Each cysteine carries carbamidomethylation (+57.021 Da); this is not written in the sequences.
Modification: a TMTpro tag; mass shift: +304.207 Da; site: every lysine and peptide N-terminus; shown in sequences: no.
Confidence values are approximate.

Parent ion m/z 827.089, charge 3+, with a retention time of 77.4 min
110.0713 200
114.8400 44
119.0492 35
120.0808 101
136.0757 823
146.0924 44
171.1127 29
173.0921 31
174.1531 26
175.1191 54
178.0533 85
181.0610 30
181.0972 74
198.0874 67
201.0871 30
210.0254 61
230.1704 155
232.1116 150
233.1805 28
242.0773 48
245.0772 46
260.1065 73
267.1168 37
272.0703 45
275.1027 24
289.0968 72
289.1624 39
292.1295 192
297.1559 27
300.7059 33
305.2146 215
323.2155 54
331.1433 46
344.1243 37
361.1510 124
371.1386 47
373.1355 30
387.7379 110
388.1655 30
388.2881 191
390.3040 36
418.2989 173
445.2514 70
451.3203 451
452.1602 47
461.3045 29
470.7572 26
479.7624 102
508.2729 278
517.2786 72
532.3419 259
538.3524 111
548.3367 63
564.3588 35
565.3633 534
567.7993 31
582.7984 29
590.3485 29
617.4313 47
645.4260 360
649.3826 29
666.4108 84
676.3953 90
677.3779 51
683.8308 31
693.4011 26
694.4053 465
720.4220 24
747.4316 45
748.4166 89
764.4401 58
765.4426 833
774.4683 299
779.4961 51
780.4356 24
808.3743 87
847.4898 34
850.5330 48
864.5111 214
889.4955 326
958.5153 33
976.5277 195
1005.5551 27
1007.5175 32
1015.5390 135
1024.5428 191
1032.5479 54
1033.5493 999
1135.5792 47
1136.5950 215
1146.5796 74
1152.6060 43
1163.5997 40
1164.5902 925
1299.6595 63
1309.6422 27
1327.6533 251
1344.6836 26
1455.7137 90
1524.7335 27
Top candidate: LNLEDSGMYQCVAENK (99%)
Mods: only the fixed ones
Calculated monoisotopic mass: 2478.2380 Da
Intensity explained: 75%
Protein: Contactin-2 (Cntn2, Q61330)
Position in protein: 387-402
Organism: Mus musculus
Order taken from the database: none
What each peak is:
1033.5493	b7
1164.5902	b8
765.4426	y4
136.0757	imm(Y)
565.3633	y2
694.4053	y3
451.3203	y1
645.4260	b3
889.4955	b5
774.4683	b4
532.3419	b2
1327.6533	b9
305.2146	cleaved tag
1136.5950	a8
864.5111	y5
976.5277	b6
292.1295	int YQ
1024.5428	y6
418.2989	b1
232.1116	int CV-CO
1015.5390	b7-H2O
676.3953	y3-H2O
1455.7137	b10
748.4166	y4-NH3
1146.5796	b8-H2O
260.1065	int CV
289.0968	int QC
1299.6595	a9
548.3367	y2-NH3
677.3779	y3-NH3
452.1602	int YQC
617.4313	a3
1135.5792	y7-NH3
331.1433	int CVA
245.0772	int ED
747.4316	y4-H2O
1152.6060	y7
390.3040	a1
847.4898	y5-NH3
958.5153	b6-H2O
1007.5175	y6-NH3
567.7993	y7-H2O(2+)
173.0921	int AE-CO
388.1655	int QCV
201.0871	int AE
171.1127	int VA
1309.6422	b9-H2O
1005.5551	a7

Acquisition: Organisms in this study: Acyrthosiphon pisum and Mus musculus. Experimental condition: material: tissue membrane protein fraction (pooled TMT mix of six tissues); tmt channels: kidney, heart, brain, liver, brown adipose tissue, white adipose tissue (2 replicates each), tissue mixture; extract: SDC-ACE enriched de-palmitoylated peptides; method: TMTpro labelling, high pH RP fractionation, Orbitrap Exploris 480, HCD; fraction: high pH fraction 05. Proteins were subjected to digestion with trypsin. Tandem mass spectra were obtained by HCD.